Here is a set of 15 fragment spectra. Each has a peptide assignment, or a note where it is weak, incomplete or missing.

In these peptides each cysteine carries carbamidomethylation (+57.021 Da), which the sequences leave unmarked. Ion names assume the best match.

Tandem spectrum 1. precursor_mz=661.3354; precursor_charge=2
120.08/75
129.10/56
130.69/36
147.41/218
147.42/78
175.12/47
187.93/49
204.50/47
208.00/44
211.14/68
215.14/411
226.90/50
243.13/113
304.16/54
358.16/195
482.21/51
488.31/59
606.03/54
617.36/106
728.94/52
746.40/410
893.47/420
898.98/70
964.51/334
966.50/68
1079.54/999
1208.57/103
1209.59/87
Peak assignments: 120.08 F immonium | 175.12 y1 | 215.14 a2 | 243.13 b2 | 358.16 b3 | 488.31 y4 | 617.36 y5 | 746.40 y6 | 893.47 y7 | 964.51 y8 | 1079.54 y9 | 1208.57 y10
Peptide candidates:
1. LEN(deam)AFEELLSR, probability 99%
Share of listed intensity explained: 75%
Cleavages seen: 8 of 10

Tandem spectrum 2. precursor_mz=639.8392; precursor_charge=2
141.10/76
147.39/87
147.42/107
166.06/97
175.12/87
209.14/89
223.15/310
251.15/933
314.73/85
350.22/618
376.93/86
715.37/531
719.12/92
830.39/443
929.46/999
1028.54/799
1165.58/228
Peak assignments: 175.12 y1 | 223.15 a2 | 251.15 b2 | 350.22 b3 | 715.37 y6 | 830.39 y7 | 929.46 y8 | 1028.54 y9 | 1165.58 y10
Peptide candidates:
1. LHVVN(deam)AGHQFR, probability 98%
Share of listed intensity explained: 87%
Cleavages seen: 6 of 10
Protein: GMP synthase (glutamine-hydrolyzing) (LOC113499351, A0A7E5W4L0)

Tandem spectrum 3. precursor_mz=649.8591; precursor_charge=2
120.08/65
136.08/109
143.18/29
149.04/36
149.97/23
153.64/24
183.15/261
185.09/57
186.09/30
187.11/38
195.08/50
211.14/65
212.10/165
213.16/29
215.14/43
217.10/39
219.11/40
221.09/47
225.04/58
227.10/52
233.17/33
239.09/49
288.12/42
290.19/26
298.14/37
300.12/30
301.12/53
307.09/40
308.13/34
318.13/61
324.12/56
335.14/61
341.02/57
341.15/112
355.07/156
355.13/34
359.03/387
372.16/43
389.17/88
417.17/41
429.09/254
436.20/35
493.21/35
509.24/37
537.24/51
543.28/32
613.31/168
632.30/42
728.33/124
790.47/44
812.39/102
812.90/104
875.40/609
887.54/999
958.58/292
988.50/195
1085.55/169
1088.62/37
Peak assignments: 120.08 F immonium | 195.08 b2-NH3 | 212.10 b2 | 298.14 internal PEA | 324.12 b3-NH3 | 341.15 b3 | 509.24 b5 | 790.47 y6 | 887.54 y7 | 958.58 y8
Peptide candidates:
1. NPEAPFEIIRL, probability 55%
2. none of these, probability 45%

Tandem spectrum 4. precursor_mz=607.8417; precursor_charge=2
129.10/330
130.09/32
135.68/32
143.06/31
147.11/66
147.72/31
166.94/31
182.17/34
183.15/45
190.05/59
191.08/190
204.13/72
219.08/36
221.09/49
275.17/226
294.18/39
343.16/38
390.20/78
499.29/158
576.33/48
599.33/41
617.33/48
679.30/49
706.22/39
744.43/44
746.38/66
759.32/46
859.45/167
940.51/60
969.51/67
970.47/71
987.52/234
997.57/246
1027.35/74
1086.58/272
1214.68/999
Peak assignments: 129.10 y1-H2O | 130.09 y1-NH3 | 147.11 y1 | 204.13 y2 | 275.17 y3 | 343.16 internal NIN(deam) | 390.20 y4 | 599.33 p-NH3++ | 617.33 y6 | 746.38 y7 | 859.45 y8 | 940.51 b8 | 969.51 y9-H2O | 970.47 y9-NH3 | 987.52 y9 | 1086.58 y10 | 1214.68 p
Peptide candidates:
1. KVQLENIN(deam)AGK, probability 98%
Share of listed intensity explained: 69%
Cleavages seen: 9 of 10

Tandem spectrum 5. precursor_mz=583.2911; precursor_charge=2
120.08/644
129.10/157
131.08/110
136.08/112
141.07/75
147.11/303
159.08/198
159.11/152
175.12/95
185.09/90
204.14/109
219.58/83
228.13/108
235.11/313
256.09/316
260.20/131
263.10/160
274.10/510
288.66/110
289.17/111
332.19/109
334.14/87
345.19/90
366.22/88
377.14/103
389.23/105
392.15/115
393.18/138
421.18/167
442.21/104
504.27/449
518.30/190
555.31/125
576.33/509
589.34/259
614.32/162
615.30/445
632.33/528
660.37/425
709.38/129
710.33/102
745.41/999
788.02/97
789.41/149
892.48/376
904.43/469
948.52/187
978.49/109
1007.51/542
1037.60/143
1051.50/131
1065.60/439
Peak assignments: 120.08 F immonium | 129.10 y1-H2O | 131.08 a2 | 141.07 b2-H2O | 147.11 y1 | 159.08 b2 | 235.11 internal DF-CO | 256.09 b3-H2O | 260.20 y2 | 263.10 internal DF | 274.10 b3 | 393.18 a4 | 421.18 b4 | 504.27 y4 | 614.32 y5-H2O | 615.30 y5-NH3 | 632.33 y5 | 745.41 y6 | 892.48 y7 | 1007.51 y8
Peptide candidates:
1. ASDFIQN(deam)ELK, probability 98%
Share of listed intensity explained: 56%
Cleavages seen: 7 of 9
Protein: Uncharacterized protein LOC113501406 (LOC113501406, A0A7E5WC74)

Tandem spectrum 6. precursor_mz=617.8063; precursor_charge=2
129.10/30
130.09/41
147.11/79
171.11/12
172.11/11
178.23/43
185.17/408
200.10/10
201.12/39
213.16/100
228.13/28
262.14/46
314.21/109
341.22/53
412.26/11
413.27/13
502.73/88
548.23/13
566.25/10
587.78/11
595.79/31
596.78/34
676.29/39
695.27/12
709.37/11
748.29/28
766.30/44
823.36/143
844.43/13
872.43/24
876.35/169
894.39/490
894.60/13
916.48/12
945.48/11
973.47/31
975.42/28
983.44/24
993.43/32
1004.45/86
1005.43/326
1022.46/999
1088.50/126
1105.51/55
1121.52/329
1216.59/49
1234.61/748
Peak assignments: none made
Peptide candidates: no reliable match

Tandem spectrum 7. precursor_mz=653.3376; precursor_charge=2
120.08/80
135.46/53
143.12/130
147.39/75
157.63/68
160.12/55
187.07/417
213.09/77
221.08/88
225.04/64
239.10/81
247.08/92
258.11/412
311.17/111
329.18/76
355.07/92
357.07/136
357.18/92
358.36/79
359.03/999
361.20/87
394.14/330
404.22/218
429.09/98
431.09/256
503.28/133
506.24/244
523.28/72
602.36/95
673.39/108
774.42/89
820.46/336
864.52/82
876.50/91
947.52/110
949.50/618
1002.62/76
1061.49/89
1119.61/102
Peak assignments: 120.08 F immonium | 187.07 b2 | 258.11 b3 | 329.18 a4 | 357.18 b4 | 404.22 y4 | 503.28 y5 | 602.36 y6 | 673.39 y7 | 820.46 y8 | 949.50 y9 | 1119.61 y11
Peptide candidates:
1. GEAVEFAVVAGEK, probability 99%
Share of listed intensity explained: 41%
Cleavages seen: 8 of 12

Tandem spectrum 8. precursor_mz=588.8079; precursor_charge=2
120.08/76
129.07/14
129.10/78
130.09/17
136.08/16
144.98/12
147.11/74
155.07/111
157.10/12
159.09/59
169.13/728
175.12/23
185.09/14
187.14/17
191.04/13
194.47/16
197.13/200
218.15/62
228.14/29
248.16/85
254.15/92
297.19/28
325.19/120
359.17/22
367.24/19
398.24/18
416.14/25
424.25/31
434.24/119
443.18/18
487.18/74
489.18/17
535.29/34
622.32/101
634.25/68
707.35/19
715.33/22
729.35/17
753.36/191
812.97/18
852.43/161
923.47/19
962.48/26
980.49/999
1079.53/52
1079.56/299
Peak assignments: 129.07 internal GA | 129.10 y1-H2O | 130.09 y1-NH3 | 147.11 y1 | 157.10 internal VG | 159.09 W immonium | 169.13 a2 | 197.13 b2 | 228.14 internal VGA | 248.16 y2 | 254.15 b3 | 297.19 a4 | 325.19 b4 | 359.17 internal GAVM | 424.25 b5 | 434.24 y3 | 535.29 y4 | 622.32 y5 | 753.36 y6 | 852.43 y7 | 923.47 y8 | 962.48 y9-H2O | 980.49 y9 | 1079.56 y10
Peptide candidates:
1. PVGAVMSTWTK, probability 99%
Share of listed intensity explained: 83%
Cleavages seen: 10 of 10

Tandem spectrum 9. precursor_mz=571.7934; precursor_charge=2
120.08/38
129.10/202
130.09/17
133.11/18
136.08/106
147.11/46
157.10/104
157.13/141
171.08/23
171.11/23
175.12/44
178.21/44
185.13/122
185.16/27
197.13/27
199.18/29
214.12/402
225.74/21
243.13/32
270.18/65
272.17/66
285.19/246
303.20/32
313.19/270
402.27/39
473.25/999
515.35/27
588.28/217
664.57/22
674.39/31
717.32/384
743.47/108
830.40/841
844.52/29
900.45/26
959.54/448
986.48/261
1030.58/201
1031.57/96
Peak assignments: 129.10 a1 | 157.10 b1 | 175.12 y1 | 214.12 b2 | 243.13 internal IE | 270.18 internal GVI | 285.19 a3 | 313.19 b3 | 473.25 y4 | 588.28 y5 | 717.32 y6 | 830.40 y7 | 986.48 y9
Peptide candidates:
1. (carb)-LGVIEDPSNR, probability 85%
2. none of these, probability 15%
Share of listed intensity explained: 69%
Cleavages seen: 7 of 9

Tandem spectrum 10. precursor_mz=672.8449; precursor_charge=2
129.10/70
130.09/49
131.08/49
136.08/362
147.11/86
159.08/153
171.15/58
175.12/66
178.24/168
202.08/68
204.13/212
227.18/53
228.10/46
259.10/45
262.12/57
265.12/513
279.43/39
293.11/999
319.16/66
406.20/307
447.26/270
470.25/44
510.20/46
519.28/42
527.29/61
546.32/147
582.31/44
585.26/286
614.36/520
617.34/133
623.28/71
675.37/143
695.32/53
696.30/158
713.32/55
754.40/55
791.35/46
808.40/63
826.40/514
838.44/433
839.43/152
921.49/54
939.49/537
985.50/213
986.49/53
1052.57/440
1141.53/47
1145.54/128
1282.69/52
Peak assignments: 129.10 y1-H2O | 130.09 y1-NH3 | 136.08 Y immonium | 147.11 y1 | 204.13 y2 | 227.18 internal IL | 265.12 a2 | 293.11 b2 | 319.16 y3 | 406.20 b3 | 470.25 y8++ | 519.28 b4 | 582.31 y10-H2O++ | 585.26 y5 | 614.36 b5-H2O | 695.32 y6-H2O | 696.30 y6-NH3 | 713.32 y6 | 808.40 y7-H2O | 826.40 y7 | 921.49 y8-H2O | 939.49 y8 | 1052.57 y9 | 1141.53 b9
Peptide candidates:
1. YEILLQHEN(deam)GK, probability 99%
Share of listed intensity explained: 67%
Cleavages seen: 8 of 10

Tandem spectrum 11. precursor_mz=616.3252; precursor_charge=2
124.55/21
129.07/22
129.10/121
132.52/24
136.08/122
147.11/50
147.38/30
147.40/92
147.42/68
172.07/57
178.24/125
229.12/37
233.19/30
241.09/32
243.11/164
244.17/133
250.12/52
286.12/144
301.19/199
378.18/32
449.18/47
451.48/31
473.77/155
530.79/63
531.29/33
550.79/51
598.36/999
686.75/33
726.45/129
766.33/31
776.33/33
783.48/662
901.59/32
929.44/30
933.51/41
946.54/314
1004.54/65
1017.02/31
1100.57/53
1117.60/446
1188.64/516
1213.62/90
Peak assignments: 129.10 y1-H2O | 136.08 Y immonium | 147.11 y1 | 172.07 b2 | 244.17 y2 | 286.12 b3 | 301.19 y3 | 449.18 b4 | 473.77 y9++ | 530.79 y10++ | 598.36 y6 | 726.45 y7 | 783.48 y8 | 946.54 y9 | 1117.60 y11
Peptide candidates:
1. (carb)-AGNYGKPSIGPK, probability 85%
2. none of these, probability 15%
Share of listed intensity explained: 67%
Cleavages seen: 9 of 11

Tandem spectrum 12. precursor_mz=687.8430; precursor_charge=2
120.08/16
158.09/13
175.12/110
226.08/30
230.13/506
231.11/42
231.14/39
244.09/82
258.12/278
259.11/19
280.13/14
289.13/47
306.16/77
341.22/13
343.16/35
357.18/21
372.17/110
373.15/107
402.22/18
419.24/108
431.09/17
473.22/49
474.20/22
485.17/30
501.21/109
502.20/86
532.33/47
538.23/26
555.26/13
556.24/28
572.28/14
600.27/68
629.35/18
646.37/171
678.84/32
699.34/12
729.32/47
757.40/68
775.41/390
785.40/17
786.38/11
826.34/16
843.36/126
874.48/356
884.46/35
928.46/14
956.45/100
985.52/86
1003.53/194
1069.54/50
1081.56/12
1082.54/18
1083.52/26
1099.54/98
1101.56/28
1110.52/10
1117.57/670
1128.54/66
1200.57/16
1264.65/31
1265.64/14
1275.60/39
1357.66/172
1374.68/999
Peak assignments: none made
Peptide candidates: unassigned

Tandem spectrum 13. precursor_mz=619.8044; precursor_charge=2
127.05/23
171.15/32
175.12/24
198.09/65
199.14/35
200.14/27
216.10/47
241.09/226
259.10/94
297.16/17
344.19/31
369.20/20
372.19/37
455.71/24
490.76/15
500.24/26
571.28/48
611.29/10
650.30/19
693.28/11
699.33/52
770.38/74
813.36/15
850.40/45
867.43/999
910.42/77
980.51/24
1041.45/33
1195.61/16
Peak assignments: 175.12 y1 | 241.09 b2-H2O | 259.10 b2 | 297.16 internal PAQ | 344.19 a3 | 369.20 y3 | 372.19 b3 | 490.76 y9++ | 500.24 y4 | 571.28 y5 | 611.29 p-NH3++ | 699.33 y6 | 770.38 y7 | 850.40 y8-NH3 | 867.43 y8 | 910.42 b9-NH3 | 980.51 y9
Peptide candidates:
1. (carb)-TNLPAQAMGHR, probability 90%
Share of listed intensity explained: 84%
Cleavages seen: 8 of 10
Protein: Large ribosomal subunit protein eL33 (LOC113493012, A0A7E5VE68)

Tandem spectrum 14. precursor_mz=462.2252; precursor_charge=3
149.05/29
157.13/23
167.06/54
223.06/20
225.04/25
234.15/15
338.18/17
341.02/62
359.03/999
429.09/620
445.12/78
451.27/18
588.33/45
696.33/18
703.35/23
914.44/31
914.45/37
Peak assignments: 338.18 b3-H2O | 451.27 y3 | 588.33 y4 | 703.35 y5 | 914.44 y7
Peptide candidates:
1. IQNDPNN(deam)HYLR, probability 85%
2. none of these, probability 15%
Share of listed intensity explained: 6%
Cleavages seen: 4 of 10

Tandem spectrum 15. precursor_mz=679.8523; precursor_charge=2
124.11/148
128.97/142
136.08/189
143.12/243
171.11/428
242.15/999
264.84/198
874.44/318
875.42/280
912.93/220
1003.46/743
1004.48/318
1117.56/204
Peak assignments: 143.12 a2 | 171.11 b2 | 242.15 b3 | 874.44 y8 | 1003.46 y9
Peptide candidates:
1. VAALEDTSSLSHK isolated at M+1, probability 90%
Share of listed intensity explained: 62%
Cleavages seen: 4 of 12
Protein: Pleckstrin homology domain-containing family A member 3-like (LOC113504397, A0A7E5WNX3)

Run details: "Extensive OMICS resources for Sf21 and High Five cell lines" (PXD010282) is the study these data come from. The study's record names Spodoptera frugiperda and Trichoplusia ni. The enzyme used for digestion was trypsin. These are deconvoluted peaks, so an ion of higher charge, the precursor included, can appear at its 1+ m/z.